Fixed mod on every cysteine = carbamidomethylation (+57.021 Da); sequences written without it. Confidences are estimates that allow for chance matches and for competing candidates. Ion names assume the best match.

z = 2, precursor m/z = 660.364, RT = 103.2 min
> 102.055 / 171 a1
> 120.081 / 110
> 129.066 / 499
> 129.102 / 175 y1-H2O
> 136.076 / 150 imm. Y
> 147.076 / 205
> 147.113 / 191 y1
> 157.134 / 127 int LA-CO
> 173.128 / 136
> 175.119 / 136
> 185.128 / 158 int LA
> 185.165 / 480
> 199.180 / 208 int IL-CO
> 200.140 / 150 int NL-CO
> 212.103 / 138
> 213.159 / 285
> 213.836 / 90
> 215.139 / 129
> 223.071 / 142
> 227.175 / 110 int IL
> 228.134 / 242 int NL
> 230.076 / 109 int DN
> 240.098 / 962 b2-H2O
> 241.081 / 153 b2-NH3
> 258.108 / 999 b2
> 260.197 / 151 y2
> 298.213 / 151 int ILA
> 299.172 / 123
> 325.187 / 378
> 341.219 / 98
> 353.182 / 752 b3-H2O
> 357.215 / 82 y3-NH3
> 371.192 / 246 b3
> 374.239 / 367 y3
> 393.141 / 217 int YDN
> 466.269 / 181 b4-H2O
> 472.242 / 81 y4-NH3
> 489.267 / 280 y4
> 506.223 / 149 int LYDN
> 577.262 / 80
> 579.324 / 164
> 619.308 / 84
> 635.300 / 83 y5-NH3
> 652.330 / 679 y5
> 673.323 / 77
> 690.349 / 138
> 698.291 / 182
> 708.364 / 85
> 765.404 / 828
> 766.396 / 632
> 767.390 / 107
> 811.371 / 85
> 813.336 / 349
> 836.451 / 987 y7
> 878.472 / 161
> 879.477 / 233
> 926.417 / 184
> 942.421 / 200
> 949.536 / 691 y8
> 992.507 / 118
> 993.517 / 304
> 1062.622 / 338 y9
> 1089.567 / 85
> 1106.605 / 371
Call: EQILALYDNLK (prob. 0.99)
Calculated mass: 1318.7133 Da; Share of listed intensity explained: 56%; Protein's organism: Helicobacter cinaedi; Precursor neutral mass: 1318.713 Da; Stretches of unproven order: E1-Q2, A5-L6
Looks chimeric with: REPGEEDIIMICEFSR, charge 3, m/z 660.98; its peaks: y1 at 175.119 | y5 at 698.291 | y6 at 811.371 | b7 at 813.336 | b8 at 926.417 | y7 at 942.421

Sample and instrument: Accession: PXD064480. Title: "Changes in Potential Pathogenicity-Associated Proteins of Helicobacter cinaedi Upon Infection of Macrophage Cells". Species: Helicobacter cinaedi CCUG 18818 = ATCC BAA-847. Experimental condition: strain: ATCC BAA-847. Proteins were proteolysed with trypsin. Mass spectrometer: Q Exactive HF.